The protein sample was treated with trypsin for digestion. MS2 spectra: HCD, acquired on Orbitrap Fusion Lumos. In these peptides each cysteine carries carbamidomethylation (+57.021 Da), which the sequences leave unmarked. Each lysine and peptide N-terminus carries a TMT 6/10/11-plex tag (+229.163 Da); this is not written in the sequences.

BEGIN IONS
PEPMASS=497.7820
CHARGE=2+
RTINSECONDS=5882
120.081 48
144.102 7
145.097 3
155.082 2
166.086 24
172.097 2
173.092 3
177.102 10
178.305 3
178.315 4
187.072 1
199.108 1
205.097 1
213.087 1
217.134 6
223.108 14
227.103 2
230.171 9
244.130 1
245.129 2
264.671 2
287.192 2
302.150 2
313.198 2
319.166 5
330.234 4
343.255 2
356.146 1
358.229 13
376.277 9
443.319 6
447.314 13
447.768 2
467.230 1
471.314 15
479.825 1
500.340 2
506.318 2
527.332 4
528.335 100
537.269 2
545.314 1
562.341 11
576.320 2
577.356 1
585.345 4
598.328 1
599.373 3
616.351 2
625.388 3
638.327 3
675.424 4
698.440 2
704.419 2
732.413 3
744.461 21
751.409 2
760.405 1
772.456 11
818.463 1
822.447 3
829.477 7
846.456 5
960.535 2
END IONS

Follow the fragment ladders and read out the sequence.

Precursor: m/z 497.7820; charge: 2+; neutral mass: 993.549 Da.

y series (read from the C-terminus; start 19.018, water plus a proton):
y1 166.086: +147.068 = F
y2 223.108: +57.022 = G
y4 467.230: +244.122 = a gap (could be F + P, or L/I + M, in either order)
Step from the final y ion to the whole peptide (MH+): 527.33 = an unresolved gap

b ions in order from the N-terminus, measured from a proton (1.007):
b1 287.192: +286.185 = G with the terminal +229.16
b2 358.229: +71.037 = A
b3 471.314: +113.085 = L/I
b4 528.335: +57.021 = G
b5 625.388: +97.053 = P
b6 772.456: +147.068 = F
b7 829.477: +57.021 = G
The last b ion falls 147.07 short of MH+ minus water, which corresponds to F

The peptide matched here is GALGPFGF; its mass is calculated as 993.549 Da. The mass differences alone cannot distinguish L from I.

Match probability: 99%
Fragment ions:
120.081,imm. F
155.082,internal-GP
166.086,y1+
205.097,y2-H2O+
217.134,internal-PF-CO
223.108,y2+
230.171,cleaved tag
245.129,internal-PF
287.192,b1+
302.150,internal-GPF
330.234,a2+
358.229,b2+
443.319,a3+
467.230,y4+
471.314,b3+
500.340,a4+
528.335,b4+
625.388,b5+
744.461,a6+
772.456,b6+
829.477,b7+